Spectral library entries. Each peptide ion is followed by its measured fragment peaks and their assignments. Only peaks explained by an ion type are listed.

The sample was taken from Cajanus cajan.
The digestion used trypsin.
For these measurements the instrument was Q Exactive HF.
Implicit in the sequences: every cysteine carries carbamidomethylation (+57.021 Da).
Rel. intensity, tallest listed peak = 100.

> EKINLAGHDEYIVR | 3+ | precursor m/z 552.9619
m/z=794.405 int=100 annotation=y6; m/z=240.134 int=81 annotation=b2-H2O; m/z=988.485 int=74 annotation=y8; m/z=228.135 int=59 annotation=int(IN); m/z=1059.522 int=55 annotation=y9; m/z=679.377 int=54 annotation=y5;
m/z=175.119 int=46 annotation=y1; m/z=466.236 int=43 annotation=y7++; m/z=200.139 int=41 annotation=int(IN-CO); m/z=550.336 int=39 annotation=y4; m/z=530.264 int=26 annotation=y9++; m/z=494.747 int=22 annotation=y8++;
m/z=381.152 int=20 annotation=int(AGHD); m/z=136.076 int=19 annotation=Y immonium; m/z=643.829 int=19 annotation=y11++; m/z=931.465 int=18 annotation=y7; m/z=353.218 int=18 annotation=b3-H2O; m/z=195.088 int=15 annotation=int(GH);
m/z=586.807 int=14 annotation=y10++; m/z=1172.608 int=12 annotation=y10; m/z=387.272 int=12 annotation=y3; m/z=274.188 int=12 annotation=y2; m/z=371.228 int=10 annotation=b3; m/z=341.218 int=10 annotation=int(INL);
m/z=158.092 int=10 annotation=y1-NH3; m/z=700.369 int=10 annotation=y12++; m/z=167.093 int=10 annotation=int(GH-CO); m/z=299.171 int=9 annotation=int(NLA); m/z=661.370 int=8 annotation=y5-H2O; m/z=635.316 int=8 annotation=y11-NH3++;
m/z=257.160 int=8 annotation=y2-NH3; m/z=253.093 int=7 annotation=int(HD); m/z=310.114 int=7 annotation=int(GHD); m/z=521.260 int=6 annotation=y9-H2O++; m/z=266.124 int=6 annotation=int(AGH); m/z=408.140 int=6 annotation=int(DEY);
m/z=258.145 int=5 annotation=b2; m/z=509.945 int=5 annotation=y13+++; m/z=1286.647 int=5 annotation=y11
Certainty: confident, 99%

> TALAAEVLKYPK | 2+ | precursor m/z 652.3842
m/z=173.092 int=100 annotation=b2; m/z=136.076 int=85 annotation=Y immonium; m/z=145.097 int=68 annotation=a2; m/z=947.558 int=59 annotation=y8; m/z=1018.595 int=58 annotation=y9; m/z=286.176 int=50 annotation=b3;
m/z=244.166 int=49 annotation=y2; m/z=407.228 int=42 annotation=y3; m/z=876.518 int=29 annotation=y7; m/z=300.155 int=24 annotation=int(AEV); m/z=648.408 int=24 annotation=y5; m/z=535.323 int=22 annotation=y4;
m/z=1131.677 int=21 annotation=y10; m/z=371.192 int=19 annotation=int(AAEV); m/z=147.113 int=16 annotation=y1; m/z=413.239 int=15 annotation=int(AEVL); m/z=357.213 int=15 annotation=b4; m/z=566.343 int=13 annotation=y10++;
m/z=256.165 int=13 annotation=int(ALA); m/z=747.478 int=13 annotation=y6
Certainty: confident, 99%

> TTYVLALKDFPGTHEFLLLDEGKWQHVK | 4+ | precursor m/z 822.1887
m/z=136.076 int=100 annotation=Y immonium; m/z=348.155 int=81 annotation=b3-H2O; m/z=130.086 int=50 annotation=y1-NH3; m/z=697.379 int=43 annotation=y5; m/z=1067.559 int=33 annotation=y18++; m/z=185.129 int=32 annotation=int(LA);
m/z=1239.652 int=32 annotation=y10; m/z=882.495 int=31 annotation=y7; m/z=383.241 int=30 annotation=y3; m/z=366.166 int=30 annotation=b3; m/z=175.108 int=30 annotation=a2; m/z=1126.566 int=29 annotation=y9;
m/z=235.144 int=29 annotation=int(YV-CO); m/z=1011.539 int=28 annotation=y8; m/z=157.134 int=27 annotation=int(LA-CO); m/z=147.113 int=26 annotation=y1; m/z=465.235 int=25 annotation=b4; m/z=263.139 int=25 annotation=int(YV);
m/z=185.093 int=24 annotation=b2-H2O; m/z=203.103 int=22 annotation=b2; m/z=1199.107 int=22 annotation=y20++ 13C; m/z=1141.599 int=20 annotation=y19++ 13C; m/z=1141.096 int=11 annotation=y19++; m/z=497.269 int=11 annotation=y8-H2O++;
m/z=284.197 int=11 annotation=int(VLA); m/z=185.165 int=11 annotation=int(VL-CO); m/z=511.299 int=10 annotation=y4; m/z=1352.725 int=10 annotation=y11; m/z=1005.554 int=10 annotation=b9; m/z=1198.600 int=10 annotation=y20++;
m/z=910.966 int=10 annotation=b16++; m/z=246.181 int=9 annotation=y2; m/z=506.272 int=9 annotation=y8++; m/z=712.044 int=8 annotation=y18+++; m/z=213.160 int=8 annotation=int(VL)
Certainty: confident, 99%

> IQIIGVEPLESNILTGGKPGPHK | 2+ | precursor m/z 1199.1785
m/z=1644.906 int=100 annotation=y16; m/z=242.150 int=95 annotation=b2; m/z=355.234 int=61 annotation=b3; m/z=535.299 int=46 annotation=y5; m/z=1773.950 int=35 annotation=y17; m/z=1930.041 int=27 annotation=y19;
m/z=878.481 int=25 annotation=y9; m/z=1305.730 int=24 annotation=y13; m/z=991.568 int=23 annotation=y10; m/z=777.437 int=19 annotation=y8; m/z=822.959 int=18 annotation=y16++; m/z=1755.930 int=14 annotation=y17-H2O;
m/z=1434.774 int=13 annotation=y14; m/z=1627.883 int=11 annotation=y16-NH3; m/z=399.223 int=10 annotation=int(IGVE); m/z=225.123 int=10 annotation=b2-NH3; m/z=412.255 int=10 annotation=int(QIIG); m/z=525.340 int=10 annotation=b5;
m/z=624.407 int=9 annotation=b6; m/z=1022.567 int=9 annotation=y20++ 13C; m/z=2043.121 int=8 annotation=y20; m/z=1218.694 int=8 annotation=y12; m/z=654.345 int=8 annotation=int(PLESNI); m/z=1873.012 int=7 annotation=y18;
m/z=1104.652 int=7 annotation=y11; m/z=720.416 int=7 annotation=y7; m/z=270.181 int=7 annotation=int(IGV); m/z=1626.888 int=6 annotation=y16-H2O; m/z=468.319 int=6 annotation=b4; m/z=340.187 int=6 annotation=int(EPL);
m/z=1547.851 int=6 annotation=y15; m/z=663.393 int=6 annotation=y6; m/z=284.197 int=6 annotation=int(IIG); m/z=383.266 int=6 annotation=int(IIGV); m/z=286.140 int=5 annotation=int(GVE); m/z=1022.067 int=5 annotation=y20++;
m/z=214.156 int=4 annotation=a2; m/z=389.194 int=3 annotation=int(PGPH); m/z=753.449 int=3 annotation=b7; m/z=338.207 int=3 annotation=b3-NH3; m/z=243.134 int=3 annotation=int(LE); m/z=381.222 int=3 annotation=y3;
m/z=1912.037 int=2 annotation=y19-H2O
Certainty: confident, 99%

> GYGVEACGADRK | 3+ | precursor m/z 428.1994
m/z=136.076 int=100 annotation=Y immonium; m/z=193.097 int=76 annotation=a2; m/z=546.300 int=35 annotation=y5; m/z=777.368 int=32 annotation=y7; m/z=706.331 int=28 annotation=y6; m/z=906.411 int=25 annotation=y8;
m/z=157.097 int=17 annotation=int(GV); m/z=303.214 int=15 annotation=y2; m/z=353.669 int=9 annotation=y6++; m/z=444.704 int=9 annotation=y8-H2O++; m/z=221.092 int=9 annotation=b2; m/z=286.140 int=8 annotation=int(GVE);
m/z=489.280 int=7 annotation=y4; m/z=133.043 int=7 annotation=C(cam) immonium; m/z=888.395 int=6 annotation=y8-H2O; m/z=389.188 int=5 annotation=y7++; m/z=531.754 int=5 annotation=y10++; m/z=453.709 int=5 annotation=y8++;
m/z=278.114 int=5 annotation=b3; m/z=345.155 int=5 annotation=y6-NH3++; m/z=201.124 int=5 annotation=int(VE-CO); m/z=418.241 int=4 annotation=y3; m/z=689.307 int=4 annotation=y6-NH3; m/z=229.118 int=4 annotation=int(VE);
m/z=147.113 int=4 annotation=y1; m/z=289.096 int=4 annotation=int(ACG); m/z=130.086 int=4 annotation=y1-NH3; m/z=528.292 int=2 annotation=y5-H2O; m/z=529.275 int=2 annotation=y5-NH3; m/z=688.320 int=1 annotation=y6-H2O;
m/z=404.122 int=1 annotation=int(CGAD); m/z=401.215 int=1 annotation=y3-NH3; m/z=286.189 int=1 annotation=y2-NH3; m/z=232.076 int=1 annotation=int(AC)
Certainty: confident, 99%